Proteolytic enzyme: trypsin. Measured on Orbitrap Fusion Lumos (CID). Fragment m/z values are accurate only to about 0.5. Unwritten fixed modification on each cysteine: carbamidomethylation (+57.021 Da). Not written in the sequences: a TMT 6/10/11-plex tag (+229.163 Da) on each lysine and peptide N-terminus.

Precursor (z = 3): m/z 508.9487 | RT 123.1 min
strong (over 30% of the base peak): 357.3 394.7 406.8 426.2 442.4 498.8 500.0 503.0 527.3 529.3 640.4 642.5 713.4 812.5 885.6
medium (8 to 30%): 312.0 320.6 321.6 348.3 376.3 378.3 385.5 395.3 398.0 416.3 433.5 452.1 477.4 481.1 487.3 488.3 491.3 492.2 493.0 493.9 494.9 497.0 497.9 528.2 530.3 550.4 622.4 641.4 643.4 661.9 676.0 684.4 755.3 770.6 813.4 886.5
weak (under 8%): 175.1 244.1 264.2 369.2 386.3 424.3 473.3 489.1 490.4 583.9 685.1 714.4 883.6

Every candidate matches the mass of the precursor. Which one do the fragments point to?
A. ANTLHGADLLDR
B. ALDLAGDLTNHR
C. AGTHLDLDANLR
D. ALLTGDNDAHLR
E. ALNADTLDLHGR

B = ALDLAGDLTNHR. Matched ions (b and y): 2 for A, 20 for B, 5 for C, 5 for D and 6 for E.

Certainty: near certain
Annotated peaks: 175.1 -> y1, 426.2 -> y3, 527.3 -> y4, 264.2 -> y4++, 640.4 -> y5, 755.3 -> y6, 378.3 -> y6++, 812.5 -> y7, 406.8 -> y7++, 883.6 -> y8, 442.4 -> y8++, 498.8 -> y9++, 529.3 -> b3, 642.5 -> b4, 713.4 -> b5, 770.6 -> b6, 885.6 -> b7, 550.4 -> b9++, 676.0 -> b11++, 622.4 -> y5-H2O, 369.2 -> y6-H2O++, 503.0 -> precursor-H2O+++, 528.2 -> y4 isotope, 530.3 -> b3 isotope, 641.4 -> y5 isotope, 643.4 -> b4 isotope, 714.4 -> b5 isotope, 813.4 -> y7 isotope, 886.5 -> b7 isotope